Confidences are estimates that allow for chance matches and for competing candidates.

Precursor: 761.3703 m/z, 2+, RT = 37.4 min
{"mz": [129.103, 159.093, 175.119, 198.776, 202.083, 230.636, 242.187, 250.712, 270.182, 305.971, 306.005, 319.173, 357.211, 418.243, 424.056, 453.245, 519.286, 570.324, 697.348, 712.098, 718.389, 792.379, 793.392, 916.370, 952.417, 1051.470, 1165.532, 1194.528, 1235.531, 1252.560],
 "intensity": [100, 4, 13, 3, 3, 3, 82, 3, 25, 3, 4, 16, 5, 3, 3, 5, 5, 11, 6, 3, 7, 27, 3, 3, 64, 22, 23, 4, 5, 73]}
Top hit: [Carbamidomethyl]-VLSNVC[Carbamidomethyl]GSETVSGR
Probability: 60%
Peak annotations:
* 129.103 = a1
* 242.187 = a2
* 1252.560 = y12
* 952.417 = y9
* 792.379 = y8
* 270.182 = b2
* 1165.532 = y11
* 1051.470 = y10
* 319.173 = y3
* 175.119 = y1
* 570.324 = b5
* 1235.531 = y12-NH3
* 519.286 = y5
* 357.211 = b3
* 453.245 = b4-H2O
* 202.083 = SN internal
* 418.243 = y4

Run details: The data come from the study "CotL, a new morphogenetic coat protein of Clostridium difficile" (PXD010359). The sample was sourced from Clostridioides difficile 630. The study characterises CotL, a spore coat protein of Clostridioides difficile needed for assembly of the spore coat and exosporium. Shotgun proteomics of purified spores was used to identify spore proteins. Only one run, from strain 630 spores, is deposited here. Recorded for this sample: strain: 630; material: spores; extract: total spore proteins, urea 8 M. The protease here was trypsin. Note that the data were acquired on Q Exactive HF with HCD fragmentation.